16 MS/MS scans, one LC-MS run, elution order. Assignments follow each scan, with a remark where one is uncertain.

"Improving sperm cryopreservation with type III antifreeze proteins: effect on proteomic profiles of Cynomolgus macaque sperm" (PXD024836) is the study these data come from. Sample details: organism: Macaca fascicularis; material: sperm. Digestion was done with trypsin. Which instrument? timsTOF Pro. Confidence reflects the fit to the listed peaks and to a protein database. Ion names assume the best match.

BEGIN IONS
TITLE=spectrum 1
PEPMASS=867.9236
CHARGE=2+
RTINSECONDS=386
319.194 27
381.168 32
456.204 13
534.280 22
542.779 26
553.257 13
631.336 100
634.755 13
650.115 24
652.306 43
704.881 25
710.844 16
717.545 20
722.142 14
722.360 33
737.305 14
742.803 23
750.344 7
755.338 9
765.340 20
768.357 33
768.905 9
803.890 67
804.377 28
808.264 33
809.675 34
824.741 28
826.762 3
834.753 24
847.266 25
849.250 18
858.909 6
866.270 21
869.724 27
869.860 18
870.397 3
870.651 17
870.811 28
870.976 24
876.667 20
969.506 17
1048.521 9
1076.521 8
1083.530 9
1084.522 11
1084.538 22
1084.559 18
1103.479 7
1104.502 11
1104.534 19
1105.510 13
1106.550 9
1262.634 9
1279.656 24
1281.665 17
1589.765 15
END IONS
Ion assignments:
| m/z | ion |
|---|---|
| 631.34 | y7 |
| 803.89 | y16-NH3++ |
| 319.19 | y3 |
| 1279.66 | y13 |
| 534.28 | y6 |
| 1104.53 | b10 |
| 553.26 | b5 |
| 456.20 | b4 |
| 1262.63 | y13-NH3 |
| 768.91 | y15++ |
| 1083.53 | y11 |
| 1076.52 | a10 |
| 750.34 | b15-H2O++ |
| 858.91 | p-H2O++ |
Rank 1: [Glu->pyro-Glu]-ESEKPVDSLHPGSATAK (less likely)

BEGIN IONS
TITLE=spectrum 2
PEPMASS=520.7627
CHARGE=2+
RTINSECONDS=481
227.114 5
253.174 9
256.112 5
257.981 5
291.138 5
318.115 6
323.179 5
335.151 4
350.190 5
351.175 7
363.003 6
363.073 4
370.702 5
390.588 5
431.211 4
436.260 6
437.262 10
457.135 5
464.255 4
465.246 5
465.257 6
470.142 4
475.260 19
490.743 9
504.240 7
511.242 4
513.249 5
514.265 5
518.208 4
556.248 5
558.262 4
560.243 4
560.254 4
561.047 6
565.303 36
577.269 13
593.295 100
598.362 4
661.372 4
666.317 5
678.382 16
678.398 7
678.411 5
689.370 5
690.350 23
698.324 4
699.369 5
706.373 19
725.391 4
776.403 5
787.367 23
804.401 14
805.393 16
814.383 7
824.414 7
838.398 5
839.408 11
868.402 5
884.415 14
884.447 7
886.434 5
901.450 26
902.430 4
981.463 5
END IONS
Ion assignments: -
Rank 1: no confident match

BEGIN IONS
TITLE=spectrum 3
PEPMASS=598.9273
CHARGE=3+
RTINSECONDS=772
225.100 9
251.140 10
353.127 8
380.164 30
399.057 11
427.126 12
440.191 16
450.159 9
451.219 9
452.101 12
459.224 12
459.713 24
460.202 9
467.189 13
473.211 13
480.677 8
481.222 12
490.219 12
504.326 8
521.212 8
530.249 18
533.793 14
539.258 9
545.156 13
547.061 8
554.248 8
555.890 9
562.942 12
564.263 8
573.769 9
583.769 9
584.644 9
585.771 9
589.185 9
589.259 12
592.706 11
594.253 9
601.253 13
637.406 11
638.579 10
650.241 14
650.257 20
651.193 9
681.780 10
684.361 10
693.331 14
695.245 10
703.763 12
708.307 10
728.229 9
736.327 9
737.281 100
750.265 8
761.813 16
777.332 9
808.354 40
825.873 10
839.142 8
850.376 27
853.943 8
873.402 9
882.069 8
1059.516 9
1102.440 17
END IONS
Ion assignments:
| m/z | ion |
|---|---|
| 737.28 | y6 |
| 808.35 | b7 |
| 380.16 | b3-H2O |
| 850.38 | y7 |
| 650.26 | y5 |
| 693.33 | b6-H2O |
| 473.21 | b8++ |
| 490.22 | y4 |
| 594.25 | b5-H2O |
| 564.26 | b10-H2O++ |
Rank 1: YPHDVVN[Ammonia-loss]HLSC[Carbamidomethyl]DEAR (less likely)

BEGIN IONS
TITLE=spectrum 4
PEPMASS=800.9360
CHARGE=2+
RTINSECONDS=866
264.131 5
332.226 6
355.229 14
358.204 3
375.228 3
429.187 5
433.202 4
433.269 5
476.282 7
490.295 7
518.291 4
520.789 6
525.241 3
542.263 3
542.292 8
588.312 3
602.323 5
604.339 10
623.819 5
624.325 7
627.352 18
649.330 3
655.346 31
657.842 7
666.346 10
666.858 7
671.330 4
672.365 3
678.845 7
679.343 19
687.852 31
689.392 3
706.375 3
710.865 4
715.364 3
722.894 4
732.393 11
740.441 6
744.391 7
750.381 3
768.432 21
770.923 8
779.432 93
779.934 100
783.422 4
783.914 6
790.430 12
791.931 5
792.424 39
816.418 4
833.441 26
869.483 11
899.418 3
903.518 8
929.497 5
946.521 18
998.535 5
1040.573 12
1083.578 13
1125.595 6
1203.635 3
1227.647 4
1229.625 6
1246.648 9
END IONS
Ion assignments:
| m/z | ion |
|---|---|
| 792.42 | p-NH3++ |
| 655.35 | b5 |
| 687.85 | y11++ |
| 833.44 | y7 |
| 768.43 | b6 |
| 679.34 | y11-NH3++ |
| 946.52 | y8 |
| 627.35 | a5 |
| 355.23 | b3 |
| 1083.58 | y9 |
| 869.48 | b7 |
| 732.39 | y6 |
| 604.34 | y5 |
| 1246.65 | y10 |
| 542.29 | y9++ |
| 624.33 | y10++ 13C |
| 678.85 | y11-H2O++ |
| 490.30 | a4 |
| 476.28 | y4 |
| 744.39 | y12++ |
| 740.44 | a6 |
| 1125.60 | b9 |
| 1229.63 | y10-NH3 |
| 791.93 | p-H2O++ |
| 929.50 | y8-NH3 |
| 623.82 | y10++ |
| 518.29 | b4 |
| 816.42 | y7-NH3 |
| 375.23 | y3 |
| 715.36 | y6-NH3 |
| 542.26 | int. IQYH |
| 358.20 | y3-NH3 |
Rank 1: LIQYHLTQQTK[Carbamyl]GK (more likely than not); alternatively LIQYHLTQQTKGK[Carbamyl] (less likely)
The site of the modification is ambiguous.

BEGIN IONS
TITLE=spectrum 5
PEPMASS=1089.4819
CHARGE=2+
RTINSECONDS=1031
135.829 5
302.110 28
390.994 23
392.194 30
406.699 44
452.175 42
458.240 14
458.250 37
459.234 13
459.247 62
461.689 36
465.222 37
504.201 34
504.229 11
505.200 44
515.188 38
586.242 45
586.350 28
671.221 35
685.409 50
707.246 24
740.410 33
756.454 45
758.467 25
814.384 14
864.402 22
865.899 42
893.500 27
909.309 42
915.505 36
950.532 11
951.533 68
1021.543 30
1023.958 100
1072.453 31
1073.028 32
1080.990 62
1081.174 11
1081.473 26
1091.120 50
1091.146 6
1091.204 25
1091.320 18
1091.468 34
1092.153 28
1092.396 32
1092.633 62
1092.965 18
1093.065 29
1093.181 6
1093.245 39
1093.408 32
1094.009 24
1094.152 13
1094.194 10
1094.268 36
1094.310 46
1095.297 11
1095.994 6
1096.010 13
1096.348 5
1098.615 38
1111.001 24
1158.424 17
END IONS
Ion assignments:
| m/z | ion |
|---|---|
| 1023.96 | y18++ |
| 1080.99 | p-NH3++ |
| 685.41 | y5 |
| 756.45 | y6 |
| 458.25 | y3 |
| 586.35 | y4 |
| 893.50 | y7 |
| 864.40 | y15++ |
| 950.53 | y8 |
Rank 1: MSTMTTTC[Carbamidomethyl]QDAGHAVKPWR (highly likely)
Precursor mass error: -14.9 ppm
Matched intensity: 20%
Peptide ends: one end was not made by the enzyme
Stretches of unproven order: S2-M4, T5-A11, P17-R19

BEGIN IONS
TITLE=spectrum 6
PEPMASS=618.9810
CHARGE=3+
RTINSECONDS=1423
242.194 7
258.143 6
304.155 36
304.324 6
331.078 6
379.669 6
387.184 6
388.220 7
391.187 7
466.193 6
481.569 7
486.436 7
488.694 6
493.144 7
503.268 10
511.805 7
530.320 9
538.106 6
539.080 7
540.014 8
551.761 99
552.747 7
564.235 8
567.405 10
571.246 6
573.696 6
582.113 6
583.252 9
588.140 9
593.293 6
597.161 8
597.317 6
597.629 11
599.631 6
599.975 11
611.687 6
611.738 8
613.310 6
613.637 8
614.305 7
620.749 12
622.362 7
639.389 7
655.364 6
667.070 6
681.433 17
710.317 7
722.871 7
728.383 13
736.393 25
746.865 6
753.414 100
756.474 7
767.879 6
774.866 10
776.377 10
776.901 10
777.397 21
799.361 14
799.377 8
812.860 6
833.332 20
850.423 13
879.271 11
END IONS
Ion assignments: -
Rank 1: no reliable match

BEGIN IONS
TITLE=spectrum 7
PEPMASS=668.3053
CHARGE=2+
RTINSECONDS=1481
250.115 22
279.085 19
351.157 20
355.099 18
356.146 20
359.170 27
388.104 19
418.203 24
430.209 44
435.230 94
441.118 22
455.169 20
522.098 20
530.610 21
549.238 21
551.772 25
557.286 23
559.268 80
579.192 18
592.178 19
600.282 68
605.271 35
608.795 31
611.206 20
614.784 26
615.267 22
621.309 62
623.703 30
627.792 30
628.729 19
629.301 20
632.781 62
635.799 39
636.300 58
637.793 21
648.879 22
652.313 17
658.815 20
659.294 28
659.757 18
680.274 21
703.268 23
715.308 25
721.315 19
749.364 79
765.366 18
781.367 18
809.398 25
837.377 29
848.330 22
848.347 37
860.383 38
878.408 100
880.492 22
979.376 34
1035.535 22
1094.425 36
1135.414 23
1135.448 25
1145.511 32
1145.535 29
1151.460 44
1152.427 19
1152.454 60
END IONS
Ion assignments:
| m/z | ion |
|---|---|
| 878.41 | y6 |
| 435.23 | y3 |
| 559.27 | y9++ |
| 749.36 | y5 |
| 621.31 | y4 |
| 632.78 | y10++ |
| 837.38 | b8-CH4SO |
| 659.29 | p-H2O++ |
| 715.31 | b7 |
| 418.20 | y3-NH3 |
Rank 1: AM[Oxidation]T[Dehydrated]GVEQWPYR (more likely than not); alternatively AM[Oxidation]TGVE[Dehydrated]QWPYR (less likely)
The site of the modification is ambiguous.

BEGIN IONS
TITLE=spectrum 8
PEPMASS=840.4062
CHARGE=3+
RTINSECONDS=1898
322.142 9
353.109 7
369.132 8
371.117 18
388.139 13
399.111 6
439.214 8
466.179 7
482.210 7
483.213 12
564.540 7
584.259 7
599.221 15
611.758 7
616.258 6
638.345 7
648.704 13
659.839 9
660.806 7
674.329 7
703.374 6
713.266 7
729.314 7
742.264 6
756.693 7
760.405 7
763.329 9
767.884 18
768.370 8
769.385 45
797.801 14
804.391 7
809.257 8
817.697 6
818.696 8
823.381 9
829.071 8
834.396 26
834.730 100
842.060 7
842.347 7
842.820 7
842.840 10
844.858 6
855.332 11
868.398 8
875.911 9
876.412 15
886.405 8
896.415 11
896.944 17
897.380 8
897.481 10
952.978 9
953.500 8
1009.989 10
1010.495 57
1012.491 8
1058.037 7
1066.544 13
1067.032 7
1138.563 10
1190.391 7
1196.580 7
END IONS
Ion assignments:
| m/z | ion |
|---|---|
| 834.73 | p-NH3+++ |
| 769.39 | y8 |
| 834.40 | p-H2O+++ |
| 767.88 | y15++ |
| 371.12 | b4-NH3 |
| 599.22 | b6-NH3 |
| 876.41 | b17++ 13C |
| 1066.54 | y21++ |
| 388.14 | b4 |
| 483.21 | b5-H2O |
| 896.42 | b9-H2O |
| 1138.56 | y23++ |
| 897.48 | y9 |
| 1009.99 | y20++ |
| 659.84 | y13++ |
| 875.91 | b17++ |
| 897.38 | b9-NH3 |
| 1058.04 | y21-NH3++ |
| 703.37 | y14++ |
| 616.26 | b6 |
Rank 1: QDGSLDLNAAESGVQHKPSAPQGGR (highly likely)
Precursor mass error: -7.6 ppm
Matched intensity: 47%
Peptide ends: one end was not made by the enzyme
Stretches of unproven order: Q1-D2, G3-S4, L7-A10, G13-H16, P18-R25

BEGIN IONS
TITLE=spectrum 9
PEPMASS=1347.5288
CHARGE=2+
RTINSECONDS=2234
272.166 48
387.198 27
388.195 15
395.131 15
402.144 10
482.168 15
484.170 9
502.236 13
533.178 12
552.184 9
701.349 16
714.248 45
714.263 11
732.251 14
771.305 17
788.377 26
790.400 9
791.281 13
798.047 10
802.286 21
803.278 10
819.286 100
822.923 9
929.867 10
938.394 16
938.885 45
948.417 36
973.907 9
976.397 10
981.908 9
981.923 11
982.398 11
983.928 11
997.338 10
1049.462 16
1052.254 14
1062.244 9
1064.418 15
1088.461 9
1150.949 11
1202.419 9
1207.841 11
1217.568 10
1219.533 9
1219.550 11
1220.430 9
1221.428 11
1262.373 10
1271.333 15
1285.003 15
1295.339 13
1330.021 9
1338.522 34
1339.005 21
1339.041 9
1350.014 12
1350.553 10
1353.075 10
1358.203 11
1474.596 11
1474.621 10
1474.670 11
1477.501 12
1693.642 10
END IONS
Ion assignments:
| m/z | ion |
|---|---|
| 819.29 | b8 |
| 272.17 | y2 |
| 714.25 | b7-H2O |
| 948.42 | y8 |
| 1338.52 | p-H2O++ |
| 387.20 | y3 |
| 788.38 | y7 |
| 1049.46 | y9 |
| 938.39 | y17++ |
| 701.35 | y6 |
| 482.17 | b5 |
| 395.13 | b4 |
| 732.25 | b7 |
| 1477.50 | b14 |
| 1221.43 | b12 13C |
| 1217.57 | y11 |
| 929.87 | y17-NH3++ |
| 402.14 | int. SPC[Carbamidomethyl]G |
| 1474.62 | y13 |
| 1202.42 | b12-H2O |
| 981.91 | y18++ |
| 1220.43 | b12 |
| 1339.04 | p-NH3++ |
Rank 1: C[Pyro-carbamidomethyl]PPGSSYSPC[Carbamidomethyl]GSPC[Carbamidomethyl]PATC[Carbamidomethyl]SSLNDPR (less likely)

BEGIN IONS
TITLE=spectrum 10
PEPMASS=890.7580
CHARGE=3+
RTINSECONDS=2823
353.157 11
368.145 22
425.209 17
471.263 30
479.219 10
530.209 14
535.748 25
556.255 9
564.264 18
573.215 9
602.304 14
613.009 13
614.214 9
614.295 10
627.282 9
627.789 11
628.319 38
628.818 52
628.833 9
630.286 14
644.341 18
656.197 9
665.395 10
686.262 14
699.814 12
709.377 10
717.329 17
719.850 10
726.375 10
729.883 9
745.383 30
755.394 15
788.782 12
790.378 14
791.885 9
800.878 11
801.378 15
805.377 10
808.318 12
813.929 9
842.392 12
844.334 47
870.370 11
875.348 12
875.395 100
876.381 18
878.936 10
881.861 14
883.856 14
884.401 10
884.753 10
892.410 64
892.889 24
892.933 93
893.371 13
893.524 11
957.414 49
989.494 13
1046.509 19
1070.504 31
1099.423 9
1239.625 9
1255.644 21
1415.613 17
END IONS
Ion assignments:
| m/z | ion |
|---|---|
| 875.40 | y9 |
| 628.82 | y13++ 13C |
| 957.41 | b12 |
| 844.33 | b11 |
| 628.32 | y13++ |
| 1070.50 | b13 |
| 471.26 | y5 |
| 1255.64 | y13 |
| 1415.61 | b18 |
| 717.33 | y7 |
| 801.38 | y18++ 13C |
| 530.21 | b7 |
| 602.30 | y6 |
| 800.88 | y18++ |
| 719.85 | y16-H2O++ |
| 884.75 | p-H2O+++ |
| 791.89 | y18-H2O++ |
Rank 1: SPGGSSGGEGALIGSGGSPLGLGTDMGGS[Dehydrated]IR (less likely)

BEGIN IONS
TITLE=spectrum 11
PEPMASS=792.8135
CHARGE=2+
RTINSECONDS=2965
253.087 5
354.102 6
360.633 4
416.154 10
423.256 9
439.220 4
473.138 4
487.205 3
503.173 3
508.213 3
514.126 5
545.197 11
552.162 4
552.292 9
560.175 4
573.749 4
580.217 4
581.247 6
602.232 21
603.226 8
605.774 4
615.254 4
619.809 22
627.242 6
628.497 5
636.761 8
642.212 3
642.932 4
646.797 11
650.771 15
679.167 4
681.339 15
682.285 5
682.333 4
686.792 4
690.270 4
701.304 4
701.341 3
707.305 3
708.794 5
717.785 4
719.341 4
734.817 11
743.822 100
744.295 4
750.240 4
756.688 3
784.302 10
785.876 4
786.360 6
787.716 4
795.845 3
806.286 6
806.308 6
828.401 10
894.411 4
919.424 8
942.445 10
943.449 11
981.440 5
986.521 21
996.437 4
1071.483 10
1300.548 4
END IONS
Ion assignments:
| m/z | ion |
|---|---|
| 743.82 | p-H3PO4++ |
| 681.34 | y5 |
| 650.77 | y10-H3PO4++ |
| 545.20 | b5-H3PO4 |
| 943.45 | y7 13C |
| 828.40 | y6 |
| 1071.48 | y8 |
| 784.30 | p-NH3++ |
| 416.15 | b4-H3PO4 |
| 942.45 | y7 |
| 423.26 | y3 |
| 552.29 | y4 |
| 354.10 | b3 |
| 806.31 | b7-H3PO4 |
| 514.13 | b4 |
| 1300.55 | y10-H3PO4 |
Rank 1: SVS[Phospho]C[Carbamidomethyl]ENFEEYLK (highly likely); alternatively S[Phospho]VSC[Carbamidomethyl]ENFEEYLK (less likely)
The site of the modification is ambiguous.
Precursor mass error: -5.7 ppm
Matched intensity: 46%
Stretches of unproven order: S1-S3, Y10-K12

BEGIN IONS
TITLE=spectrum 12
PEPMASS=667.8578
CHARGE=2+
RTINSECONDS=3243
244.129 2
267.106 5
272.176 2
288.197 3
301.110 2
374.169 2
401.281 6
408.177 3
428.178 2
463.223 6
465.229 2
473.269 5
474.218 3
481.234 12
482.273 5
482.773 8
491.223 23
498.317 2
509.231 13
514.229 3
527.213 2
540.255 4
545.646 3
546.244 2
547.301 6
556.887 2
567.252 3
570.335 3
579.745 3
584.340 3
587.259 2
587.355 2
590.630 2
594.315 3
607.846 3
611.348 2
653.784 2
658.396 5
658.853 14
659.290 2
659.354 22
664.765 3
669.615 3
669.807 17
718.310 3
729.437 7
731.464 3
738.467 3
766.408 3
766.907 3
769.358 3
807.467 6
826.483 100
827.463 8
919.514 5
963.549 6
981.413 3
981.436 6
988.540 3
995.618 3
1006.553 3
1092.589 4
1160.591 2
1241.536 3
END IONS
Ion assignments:
| m/z | ion |
|---|---|
| 826.48 | y7 |
| 491.22 | b4-H2O |
| 659.35 | p-NH3++ |
| 658.85 | p-H2O++ |
| 509.23 | b4 |
| 481.23 | a4 |
| 729.44 | y6 |
| 963.55 | y8 |
| 401.28 | y3 |
| 658.40 | y5 |
| 267.11 | int. EH |
| 482.27 | y8++ |
| 1092.59 | y9 |
| 570.34 | y4-NH3 |
| 288.20 | y2 |
| 1160.59 | b10 |
| 587.36 | y4 |
Rank 1: ELEHPAAWLLR (almost certain)
Precursor mass error: -9.9 ppm
Matched intensity: 58%
Peptide ends: one end was not made by the enzyme
Stretches of unproven order: E1-L2

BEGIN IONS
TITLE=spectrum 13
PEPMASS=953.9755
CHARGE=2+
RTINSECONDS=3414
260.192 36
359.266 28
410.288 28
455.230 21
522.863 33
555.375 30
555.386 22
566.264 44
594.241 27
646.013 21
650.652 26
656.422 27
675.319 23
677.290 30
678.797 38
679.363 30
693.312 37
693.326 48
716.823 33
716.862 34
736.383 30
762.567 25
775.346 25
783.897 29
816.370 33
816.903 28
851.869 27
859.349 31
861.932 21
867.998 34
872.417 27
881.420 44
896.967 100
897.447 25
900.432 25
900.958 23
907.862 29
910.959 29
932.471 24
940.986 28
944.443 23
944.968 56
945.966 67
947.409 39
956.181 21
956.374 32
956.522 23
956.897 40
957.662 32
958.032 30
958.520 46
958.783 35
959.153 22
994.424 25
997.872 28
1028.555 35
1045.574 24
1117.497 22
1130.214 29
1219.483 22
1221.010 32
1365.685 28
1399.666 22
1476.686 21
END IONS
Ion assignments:
| m/z | ion |
|---|---|
| 944.97 | p-H2O++ |
| 693.33 | b7 |
| 260.19 | y2 |
| 1028.56 | y9 |
| 716.82 | b13-NH3++ |
| 359.27 | y3 |
| 872.42 | b16-NH3++ |
| 656.42 | y6 |
| 994.42 | b9 |
| 675.32 | b7-H2O |
| 555.39 | y5 |
Rank 1: DGGLNHVWDQETPVVLK (more likely than not)

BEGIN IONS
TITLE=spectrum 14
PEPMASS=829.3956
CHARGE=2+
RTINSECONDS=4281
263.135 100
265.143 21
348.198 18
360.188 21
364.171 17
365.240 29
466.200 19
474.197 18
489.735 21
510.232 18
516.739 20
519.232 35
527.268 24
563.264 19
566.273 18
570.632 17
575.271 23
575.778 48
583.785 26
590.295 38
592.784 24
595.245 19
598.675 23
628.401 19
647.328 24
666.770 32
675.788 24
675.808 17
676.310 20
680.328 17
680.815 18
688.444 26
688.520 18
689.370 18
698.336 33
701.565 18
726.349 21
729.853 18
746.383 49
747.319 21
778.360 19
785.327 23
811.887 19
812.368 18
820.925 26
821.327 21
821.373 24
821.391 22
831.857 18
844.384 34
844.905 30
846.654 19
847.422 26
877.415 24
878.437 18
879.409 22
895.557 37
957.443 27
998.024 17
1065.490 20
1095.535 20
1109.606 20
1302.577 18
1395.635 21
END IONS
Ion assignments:
| m/z | ion |
|---|---|
| 263.14 | y2 |
| 590.30 | b5 |
| 877.42 | b8 |
| 575.27 | y5-H2O |
| 1395.64 | b13 |
| 1065.49 | b10 |
| 778.36 | b7 |
| 680.33 | y6 |
Rank 1: MPVYVMGVTSTQTPF (more likely than not)

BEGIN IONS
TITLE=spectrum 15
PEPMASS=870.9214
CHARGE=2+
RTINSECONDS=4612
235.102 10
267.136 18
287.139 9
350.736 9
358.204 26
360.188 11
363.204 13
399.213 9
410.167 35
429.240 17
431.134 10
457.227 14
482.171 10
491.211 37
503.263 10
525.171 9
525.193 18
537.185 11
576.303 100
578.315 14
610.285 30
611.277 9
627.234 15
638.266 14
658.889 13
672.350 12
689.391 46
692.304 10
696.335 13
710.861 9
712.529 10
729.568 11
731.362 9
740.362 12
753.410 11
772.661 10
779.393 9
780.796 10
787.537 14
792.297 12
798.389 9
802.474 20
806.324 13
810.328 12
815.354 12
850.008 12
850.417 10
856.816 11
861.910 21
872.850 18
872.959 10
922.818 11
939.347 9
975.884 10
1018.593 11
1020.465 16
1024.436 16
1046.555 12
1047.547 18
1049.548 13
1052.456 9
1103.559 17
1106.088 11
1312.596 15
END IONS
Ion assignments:
| m/z | ion |
|---|---|
| 576.30 | y5 |
| 689.39 | y6 |
| 491.21 | int. FDDL |
| 410.17 | b3 |
| 610.29 | a5 |
| 358.20 | y3 |
| 861.91 | p-H2O++ |
| 802.47 | y7 |
| 525.19 | b4 |
| 1103.56 | y10 |
| 429.24 | y4 |
| 1312.60 | b11 |
| 638.27 | b5 |
| 810.33 | b7 |
| 1046.56 | y9 |
| 939.35 | b8 |
| 1052.46 | b9 |
Rank 1: FFDDLGDELLFAKPN (almost certain)
Precursor mass error: -7.1 ppm
Matched intensity: 45%
Peptide ends: one end was not made by the enzyme
Stretches of unproven order: F1-D3, K13-N15

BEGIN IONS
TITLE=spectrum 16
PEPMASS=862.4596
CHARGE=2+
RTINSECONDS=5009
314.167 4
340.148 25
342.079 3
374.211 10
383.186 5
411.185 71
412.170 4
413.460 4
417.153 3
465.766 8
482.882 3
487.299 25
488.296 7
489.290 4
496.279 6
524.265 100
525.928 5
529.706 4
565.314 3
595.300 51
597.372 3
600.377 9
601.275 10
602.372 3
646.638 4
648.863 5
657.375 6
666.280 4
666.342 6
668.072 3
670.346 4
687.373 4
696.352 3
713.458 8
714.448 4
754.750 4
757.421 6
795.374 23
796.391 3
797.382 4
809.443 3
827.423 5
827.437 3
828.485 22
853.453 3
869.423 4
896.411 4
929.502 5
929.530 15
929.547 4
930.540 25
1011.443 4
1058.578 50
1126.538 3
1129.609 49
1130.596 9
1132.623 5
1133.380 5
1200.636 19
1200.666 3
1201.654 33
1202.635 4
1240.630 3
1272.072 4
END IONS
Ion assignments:
| m/z | ion |
|---|---|
| 524.27 | b5 |
| 411.19 | b4 |
| 595.30 | b6 |
| 1058.58 | y9 |
| 1129.61 | y10 |
| 487.30 | y4 |
| 340.15 | b3 |
| 795.37 | b8 |
| 828.49 | y7 |
| 374.21 | y3 |
| 600.38 | y5 |
| 713.46 | y6 |
| 666.34 | b7 |
| 757.42 | y14++ |
| 657.38 | y12++ |
| 648.86 | y12-NH3++ |
| 929.55 | y8 |
| 314.17 | int. EAL |
| 1011.44 | b10 |
| 1200.67 | y11 |
| 853.45 | p-H2O++ |
| 565.31 | y10++ |
Rank 1: [Glu->pyro-Glu]-EVEALAAETDLLLAQR (more likely than not)